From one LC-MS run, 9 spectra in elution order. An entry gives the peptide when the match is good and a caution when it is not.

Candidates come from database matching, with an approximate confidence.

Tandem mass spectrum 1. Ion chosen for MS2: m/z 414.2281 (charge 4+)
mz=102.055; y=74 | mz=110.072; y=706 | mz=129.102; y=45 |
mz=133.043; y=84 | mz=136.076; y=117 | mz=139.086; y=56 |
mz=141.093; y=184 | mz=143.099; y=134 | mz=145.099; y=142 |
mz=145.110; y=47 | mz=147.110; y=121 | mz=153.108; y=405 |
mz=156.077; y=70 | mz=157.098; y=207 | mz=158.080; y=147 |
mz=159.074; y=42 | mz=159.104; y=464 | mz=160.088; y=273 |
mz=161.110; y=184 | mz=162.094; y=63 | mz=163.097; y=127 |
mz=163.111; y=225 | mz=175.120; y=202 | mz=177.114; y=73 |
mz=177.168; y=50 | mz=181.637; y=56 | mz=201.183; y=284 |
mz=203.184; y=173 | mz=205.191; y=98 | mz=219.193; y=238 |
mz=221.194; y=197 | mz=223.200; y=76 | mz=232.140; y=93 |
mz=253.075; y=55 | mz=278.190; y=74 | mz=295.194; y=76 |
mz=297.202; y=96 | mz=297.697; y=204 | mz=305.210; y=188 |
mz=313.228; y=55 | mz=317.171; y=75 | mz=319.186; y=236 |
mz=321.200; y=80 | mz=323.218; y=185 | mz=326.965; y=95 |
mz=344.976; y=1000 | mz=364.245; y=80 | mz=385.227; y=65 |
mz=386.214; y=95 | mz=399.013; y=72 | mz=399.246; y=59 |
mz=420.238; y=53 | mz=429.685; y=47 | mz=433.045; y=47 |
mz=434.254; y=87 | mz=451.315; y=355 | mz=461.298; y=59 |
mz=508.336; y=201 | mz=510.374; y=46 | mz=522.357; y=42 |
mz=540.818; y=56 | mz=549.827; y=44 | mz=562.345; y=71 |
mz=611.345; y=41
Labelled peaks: no assignments
Peptide candidates: unassigned

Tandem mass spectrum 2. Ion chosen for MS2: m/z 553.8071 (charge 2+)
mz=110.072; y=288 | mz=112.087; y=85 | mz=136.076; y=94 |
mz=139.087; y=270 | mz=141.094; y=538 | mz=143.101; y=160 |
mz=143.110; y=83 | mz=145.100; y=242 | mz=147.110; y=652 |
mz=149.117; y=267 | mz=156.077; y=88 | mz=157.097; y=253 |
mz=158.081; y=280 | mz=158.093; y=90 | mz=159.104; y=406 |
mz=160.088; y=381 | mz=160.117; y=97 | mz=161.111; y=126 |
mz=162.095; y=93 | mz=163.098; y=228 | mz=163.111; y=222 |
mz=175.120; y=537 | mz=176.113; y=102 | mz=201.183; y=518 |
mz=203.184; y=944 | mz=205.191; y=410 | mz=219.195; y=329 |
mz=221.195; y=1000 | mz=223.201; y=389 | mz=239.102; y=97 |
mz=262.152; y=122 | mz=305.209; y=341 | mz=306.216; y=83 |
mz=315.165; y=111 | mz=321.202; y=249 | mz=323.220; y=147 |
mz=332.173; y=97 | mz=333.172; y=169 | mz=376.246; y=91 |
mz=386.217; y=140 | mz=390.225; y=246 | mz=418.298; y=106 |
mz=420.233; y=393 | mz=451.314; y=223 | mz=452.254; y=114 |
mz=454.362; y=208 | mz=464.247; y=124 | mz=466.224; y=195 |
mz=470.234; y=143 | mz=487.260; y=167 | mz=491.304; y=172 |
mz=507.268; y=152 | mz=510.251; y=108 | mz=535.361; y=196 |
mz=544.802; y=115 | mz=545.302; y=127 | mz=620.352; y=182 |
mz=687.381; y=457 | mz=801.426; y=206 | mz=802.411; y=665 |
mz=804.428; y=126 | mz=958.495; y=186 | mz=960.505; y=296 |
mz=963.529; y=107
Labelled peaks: 175.120 [y1 +R] | 487.260 [y5] | 687.381 [y7 +SL] | 420.233 [b1 +[+304.2054]-D] | 507.268 [b2 +S] | 620.352 [b3 +L] | 804.428 [b5 +PS] | 158.093 [y1-17] | 470.234 [y5-17] | 544.802 [precursor-18^2] | 545.302 [precursor-17^2] | 112.087 [immonium R-17] | 305.209 [intact tag]
Peptide candidates:
  [+304.2054]-DSLPSGAR	0.55

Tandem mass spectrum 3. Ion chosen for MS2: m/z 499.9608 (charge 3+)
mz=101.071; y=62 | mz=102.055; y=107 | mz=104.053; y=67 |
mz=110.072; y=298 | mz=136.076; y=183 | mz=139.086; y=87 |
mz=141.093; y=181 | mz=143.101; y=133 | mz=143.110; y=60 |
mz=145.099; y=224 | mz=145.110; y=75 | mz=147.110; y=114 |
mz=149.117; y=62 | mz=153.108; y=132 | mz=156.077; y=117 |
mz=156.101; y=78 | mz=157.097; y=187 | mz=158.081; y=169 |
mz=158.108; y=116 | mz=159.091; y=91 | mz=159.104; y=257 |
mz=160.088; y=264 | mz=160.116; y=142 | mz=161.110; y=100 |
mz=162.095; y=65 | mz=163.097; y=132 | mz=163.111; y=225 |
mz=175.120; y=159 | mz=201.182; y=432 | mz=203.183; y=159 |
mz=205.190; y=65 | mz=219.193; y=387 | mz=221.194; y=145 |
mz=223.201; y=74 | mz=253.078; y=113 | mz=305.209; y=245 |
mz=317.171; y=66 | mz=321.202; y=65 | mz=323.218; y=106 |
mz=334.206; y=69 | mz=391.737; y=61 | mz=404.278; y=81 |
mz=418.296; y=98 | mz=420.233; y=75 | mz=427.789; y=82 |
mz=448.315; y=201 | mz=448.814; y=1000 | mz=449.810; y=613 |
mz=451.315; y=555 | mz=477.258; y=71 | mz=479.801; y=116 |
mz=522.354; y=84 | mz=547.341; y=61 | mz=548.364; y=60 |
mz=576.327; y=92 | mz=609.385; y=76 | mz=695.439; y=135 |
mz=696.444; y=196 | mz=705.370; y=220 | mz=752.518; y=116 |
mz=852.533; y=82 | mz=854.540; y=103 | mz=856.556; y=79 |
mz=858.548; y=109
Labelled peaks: 451.315 [y1 +K[+304.2054]] | 522.354 [y2 +A] | 609.385 [y3 +S] | 420.233 [b1 +[+304.2054]-D] | 477.258 [b2 +G] | 576.327 [b3 +V] | 705.370 [b4 +E] | 102.055 [immonium E] | 305.209 [intact tag]
Peptide candidates:
  [+304.2054]-DGVEIASAK[+304.2054]	0.90
Mods: an iTRAQ 8-plex tag on the N-terminus and an iTRAQ 8-plex tag on K9

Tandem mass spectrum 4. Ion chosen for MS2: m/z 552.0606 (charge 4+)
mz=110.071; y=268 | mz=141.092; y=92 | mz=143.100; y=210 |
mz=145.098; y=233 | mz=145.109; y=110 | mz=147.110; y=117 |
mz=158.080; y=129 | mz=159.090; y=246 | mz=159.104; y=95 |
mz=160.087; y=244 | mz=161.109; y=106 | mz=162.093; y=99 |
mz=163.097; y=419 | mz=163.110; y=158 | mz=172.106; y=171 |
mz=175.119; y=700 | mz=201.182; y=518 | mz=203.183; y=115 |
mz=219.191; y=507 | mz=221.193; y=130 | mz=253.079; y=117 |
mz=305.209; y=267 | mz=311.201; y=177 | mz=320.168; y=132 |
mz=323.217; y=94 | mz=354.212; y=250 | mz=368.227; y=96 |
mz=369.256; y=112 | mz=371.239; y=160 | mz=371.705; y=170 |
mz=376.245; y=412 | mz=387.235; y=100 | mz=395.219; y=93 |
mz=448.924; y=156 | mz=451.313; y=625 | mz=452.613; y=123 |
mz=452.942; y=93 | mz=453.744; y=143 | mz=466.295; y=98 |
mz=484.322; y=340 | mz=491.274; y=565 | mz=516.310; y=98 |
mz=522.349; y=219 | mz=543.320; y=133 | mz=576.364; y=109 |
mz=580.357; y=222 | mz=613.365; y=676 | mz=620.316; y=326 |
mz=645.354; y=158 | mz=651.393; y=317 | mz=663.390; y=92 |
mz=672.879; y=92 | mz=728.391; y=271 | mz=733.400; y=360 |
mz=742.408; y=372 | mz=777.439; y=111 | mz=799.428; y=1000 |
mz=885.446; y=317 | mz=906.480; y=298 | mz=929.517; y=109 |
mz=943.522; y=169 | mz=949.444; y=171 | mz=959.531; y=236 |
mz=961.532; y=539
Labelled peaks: 175.119 [y1 +R] | 516.310 [y4 +ELV] | 645.354 [y5 +E] | 742.408 [y6 +P] | 371.705 [y6^2] | 369.256 [b1^2 +[+304.2054]-K[+304.2054]] | 466.295 [b3^2 +HG] | 311.201 [b3^3] | 672.879 [b7-18^2] | 110.071 [immonium H] | 305.209 [intact tag]
Peptide candidates:
  [+304.2054]-K[+304.2054]HGLC[+57.0215]GTTPEELVR	0.65

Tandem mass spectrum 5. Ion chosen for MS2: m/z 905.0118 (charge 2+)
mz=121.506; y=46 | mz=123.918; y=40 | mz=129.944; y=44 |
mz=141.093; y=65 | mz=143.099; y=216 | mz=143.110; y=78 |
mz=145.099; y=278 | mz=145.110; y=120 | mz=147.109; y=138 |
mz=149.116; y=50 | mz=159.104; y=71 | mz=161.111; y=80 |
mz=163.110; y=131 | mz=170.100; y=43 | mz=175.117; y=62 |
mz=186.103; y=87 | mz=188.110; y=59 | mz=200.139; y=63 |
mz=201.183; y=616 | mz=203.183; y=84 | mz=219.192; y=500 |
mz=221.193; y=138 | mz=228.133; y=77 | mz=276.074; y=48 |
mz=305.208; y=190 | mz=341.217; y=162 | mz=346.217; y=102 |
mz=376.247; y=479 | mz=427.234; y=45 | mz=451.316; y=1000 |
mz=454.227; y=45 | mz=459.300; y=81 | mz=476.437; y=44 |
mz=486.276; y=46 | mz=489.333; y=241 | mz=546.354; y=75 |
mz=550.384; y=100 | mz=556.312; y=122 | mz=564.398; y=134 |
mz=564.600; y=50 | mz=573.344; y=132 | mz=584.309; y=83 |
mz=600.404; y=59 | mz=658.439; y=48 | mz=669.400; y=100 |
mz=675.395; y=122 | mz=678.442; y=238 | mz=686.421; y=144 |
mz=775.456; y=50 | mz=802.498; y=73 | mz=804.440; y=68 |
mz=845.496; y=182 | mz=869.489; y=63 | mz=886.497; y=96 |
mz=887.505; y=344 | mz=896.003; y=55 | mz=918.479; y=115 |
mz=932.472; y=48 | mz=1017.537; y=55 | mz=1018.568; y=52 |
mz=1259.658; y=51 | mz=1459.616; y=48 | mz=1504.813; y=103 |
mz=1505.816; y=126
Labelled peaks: 451.316 [y1 +K[+304.2054]] | 550.384 [y2 +V] | 376.247 [b1 +[+304.2054]-A] | 489.333 [b2 +L] | 546.354 [b3 +G] | 675.395 [b4 +E] | 804.440 [b5 +E] | 918.479 [b6 +N] | 1017.537 [b7 +V] | 1259.658 [b9 +QN] | 775.456 [y4-17] | 896.003 [precursor-18^2]
Peptide candidates:
  [+304.2054]-ALGEENVQNVK[+304.2054]	0.90
Mods: an iTRAQ 8-plex tag on the N-terminus and an iTRAQ 8-plex tag on K11

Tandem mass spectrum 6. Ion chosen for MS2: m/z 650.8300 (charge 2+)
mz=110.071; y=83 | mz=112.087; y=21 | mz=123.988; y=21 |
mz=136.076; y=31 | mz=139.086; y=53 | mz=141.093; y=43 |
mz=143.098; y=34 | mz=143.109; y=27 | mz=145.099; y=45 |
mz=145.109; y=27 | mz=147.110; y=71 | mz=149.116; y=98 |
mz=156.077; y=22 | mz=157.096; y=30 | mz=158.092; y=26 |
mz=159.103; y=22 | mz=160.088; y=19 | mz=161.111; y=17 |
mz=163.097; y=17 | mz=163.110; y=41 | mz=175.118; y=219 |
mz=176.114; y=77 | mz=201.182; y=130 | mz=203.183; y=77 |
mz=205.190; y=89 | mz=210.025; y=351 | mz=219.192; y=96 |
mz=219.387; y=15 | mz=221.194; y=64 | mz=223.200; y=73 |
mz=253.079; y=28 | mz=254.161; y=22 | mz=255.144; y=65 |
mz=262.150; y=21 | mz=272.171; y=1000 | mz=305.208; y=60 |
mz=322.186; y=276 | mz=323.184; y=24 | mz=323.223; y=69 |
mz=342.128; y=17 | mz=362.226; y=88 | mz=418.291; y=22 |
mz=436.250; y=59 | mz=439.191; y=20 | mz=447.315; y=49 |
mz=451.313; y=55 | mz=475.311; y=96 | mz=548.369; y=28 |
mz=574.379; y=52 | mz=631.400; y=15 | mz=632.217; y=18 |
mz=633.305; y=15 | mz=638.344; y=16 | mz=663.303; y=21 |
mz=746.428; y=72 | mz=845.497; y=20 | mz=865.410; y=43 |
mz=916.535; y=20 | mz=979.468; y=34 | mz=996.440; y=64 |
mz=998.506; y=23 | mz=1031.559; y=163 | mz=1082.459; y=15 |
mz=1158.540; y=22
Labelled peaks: 175.118 [y1 +R] | 322.186 [y2 +F] | 663.303 [y5 +PED] | 865.410 [y7 +TT] | 436.250 [b1 +[+304.2054]-M] | 638.344 [b3 +TT] | 979.468 [b6 +PED] | 158.092 [y1-17] | 112.087 [immonium R-17]
Peptide candidates:
  [+304.2054]-MTTPEDFR	0.45

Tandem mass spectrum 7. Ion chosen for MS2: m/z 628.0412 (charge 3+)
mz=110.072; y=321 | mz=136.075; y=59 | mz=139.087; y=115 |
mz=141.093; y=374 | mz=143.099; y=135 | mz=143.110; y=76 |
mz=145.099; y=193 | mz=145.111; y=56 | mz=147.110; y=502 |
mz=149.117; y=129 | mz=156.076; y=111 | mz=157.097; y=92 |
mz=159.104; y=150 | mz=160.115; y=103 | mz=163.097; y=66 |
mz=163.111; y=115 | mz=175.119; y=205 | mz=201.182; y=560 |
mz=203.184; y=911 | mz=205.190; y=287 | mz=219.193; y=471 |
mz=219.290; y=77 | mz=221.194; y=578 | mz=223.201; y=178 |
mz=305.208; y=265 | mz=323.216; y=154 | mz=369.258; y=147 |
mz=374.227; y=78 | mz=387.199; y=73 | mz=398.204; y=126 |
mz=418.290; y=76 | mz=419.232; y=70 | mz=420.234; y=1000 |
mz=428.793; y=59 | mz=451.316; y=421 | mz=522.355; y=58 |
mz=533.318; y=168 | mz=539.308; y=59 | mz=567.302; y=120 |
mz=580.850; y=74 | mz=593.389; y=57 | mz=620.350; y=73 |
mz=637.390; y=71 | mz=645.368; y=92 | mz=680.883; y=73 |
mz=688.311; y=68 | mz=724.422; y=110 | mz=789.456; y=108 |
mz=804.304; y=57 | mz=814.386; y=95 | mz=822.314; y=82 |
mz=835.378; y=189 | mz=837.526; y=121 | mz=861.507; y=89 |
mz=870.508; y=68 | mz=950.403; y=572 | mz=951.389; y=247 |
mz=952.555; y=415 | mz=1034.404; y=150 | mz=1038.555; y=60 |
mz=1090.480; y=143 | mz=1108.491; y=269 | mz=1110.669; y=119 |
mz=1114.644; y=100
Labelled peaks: 451.316 [y1 +K[+304.2054]] | 522.355 [y2 +A] | 593.389 [y3 +A] | 369.258 [b1^2 +[+304.2054]-K[+304.2054]] | 580.850 [b4^2 +FFE] | 645.368 [b5^2 +E] | 680.883 [b6^2 +A]
Peptide candidates:
  [+304.2054]-K[+304.2054]FFEEAAK[+304.2054]	0.65

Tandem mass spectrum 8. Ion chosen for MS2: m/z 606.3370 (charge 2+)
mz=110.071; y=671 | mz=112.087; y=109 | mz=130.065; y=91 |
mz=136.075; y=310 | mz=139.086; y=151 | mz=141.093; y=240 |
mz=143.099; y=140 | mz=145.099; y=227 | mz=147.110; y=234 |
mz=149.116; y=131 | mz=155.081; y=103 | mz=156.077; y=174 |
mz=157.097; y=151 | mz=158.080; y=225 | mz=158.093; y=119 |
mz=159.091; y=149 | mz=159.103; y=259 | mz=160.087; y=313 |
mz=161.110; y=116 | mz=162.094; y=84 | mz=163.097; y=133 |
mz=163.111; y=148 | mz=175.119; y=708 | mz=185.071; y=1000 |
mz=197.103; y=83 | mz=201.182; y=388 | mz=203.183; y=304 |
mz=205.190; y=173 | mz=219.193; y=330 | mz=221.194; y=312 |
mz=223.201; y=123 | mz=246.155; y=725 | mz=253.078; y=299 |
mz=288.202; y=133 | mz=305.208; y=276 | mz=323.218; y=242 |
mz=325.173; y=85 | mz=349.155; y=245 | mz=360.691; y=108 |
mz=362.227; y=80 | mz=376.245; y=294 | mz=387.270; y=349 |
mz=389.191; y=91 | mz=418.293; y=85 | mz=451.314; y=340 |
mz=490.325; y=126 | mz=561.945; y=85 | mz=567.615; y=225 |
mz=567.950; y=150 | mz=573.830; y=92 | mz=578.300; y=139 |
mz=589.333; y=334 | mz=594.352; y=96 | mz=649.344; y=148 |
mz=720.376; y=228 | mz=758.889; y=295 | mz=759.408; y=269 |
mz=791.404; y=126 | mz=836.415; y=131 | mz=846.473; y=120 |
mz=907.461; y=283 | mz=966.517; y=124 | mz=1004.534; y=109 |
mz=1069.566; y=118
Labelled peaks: 175.119 [y1 +R] | 246.155 [y2 +A] | 836.415 [y8] | 376.245 [b1 +[+304.2054]-A] | 594.352 [b3 +FA] | 966.517 [b7] | 158.093 [y1-17] | 112.087 [immonium R-17]
Peptide candidates:
  [+304.2054]-AFALGSDAR	0.45

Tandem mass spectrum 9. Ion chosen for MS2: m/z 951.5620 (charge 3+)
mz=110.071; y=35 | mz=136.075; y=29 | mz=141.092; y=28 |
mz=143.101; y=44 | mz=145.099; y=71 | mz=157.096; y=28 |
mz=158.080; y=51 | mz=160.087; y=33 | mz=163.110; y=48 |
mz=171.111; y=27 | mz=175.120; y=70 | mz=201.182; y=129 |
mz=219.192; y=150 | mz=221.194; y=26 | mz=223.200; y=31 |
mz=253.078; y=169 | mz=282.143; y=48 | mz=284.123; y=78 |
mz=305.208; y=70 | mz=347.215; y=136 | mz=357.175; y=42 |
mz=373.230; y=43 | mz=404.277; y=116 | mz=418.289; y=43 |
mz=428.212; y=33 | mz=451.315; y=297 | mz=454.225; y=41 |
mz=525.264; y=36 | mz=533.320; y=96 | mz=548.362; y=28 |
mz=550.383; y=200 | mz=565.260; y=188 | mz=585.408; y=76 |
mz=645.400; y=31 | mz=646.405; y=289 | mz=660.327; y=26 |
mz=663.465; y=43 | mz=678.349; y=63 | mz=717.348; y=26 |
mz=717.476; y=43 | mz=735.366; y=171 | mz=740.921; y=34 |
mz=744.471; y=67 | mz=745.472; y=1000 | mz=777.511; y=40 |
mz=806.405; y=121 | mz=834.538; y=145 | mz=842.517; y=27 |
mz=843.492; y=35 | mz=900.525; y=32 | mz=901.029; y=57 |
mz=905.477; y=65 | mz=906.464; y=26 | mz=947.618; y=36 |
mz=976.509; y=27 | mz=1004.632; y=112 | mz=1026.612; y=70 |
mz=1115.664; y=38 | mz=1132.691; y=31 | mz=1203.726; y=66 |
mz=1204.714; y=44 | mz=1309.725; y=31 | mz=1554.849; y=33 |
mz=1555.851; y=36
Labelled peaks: 451.315 [y1 +K[+304.2054]] | 550.383 [y2 +V] | 663.465 [y3 +I] | 777.511 [y4 +N] | 834.538 [y5 +G] | 947.618 [y6 +L] | 1004.632 [y7 +G] | 1132.691 [y8 +Q] | 1203.726 [y9 +A] | 404.277 [b1 +[+304.2054]-V] | 533.320 [b2 +E] | 646.405 [b3 +L] | 745.472 [b4 +V] | 842.517 [b5 +P] | 1026.612 [b7 +PS] | 1309.725 [b10 +PAD] | 1115.664 [y8-17] | 717.476 [a4] | 171.111 [int. LG] | 282.143 [int. PPS] | 284.123 [int. PAD] | 357.175 [int. ADLG] | 454.225 [int. PADLG] | 525.264 [int. PADLGA] | 565.260 [int. PPSPAD]
Peptide candidates:
  [+304.2054]-VELVPPSPADLGAVAQGLGNIVK[+304.2054]	0.99
Mods: an iTRAQ 8-plex tag on the N-terminus and an iTRAQ 8-plex tag on K23

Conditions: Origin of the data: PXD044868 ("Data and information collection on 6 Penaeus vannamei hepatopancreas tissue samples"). Origin (species): Penaeus vannamei. The sample: material: hepatopancreas; treatment: white spot syndrome virus infection; time: 12 h post infection. Protease: trypsin. Run on Q Exactive HF.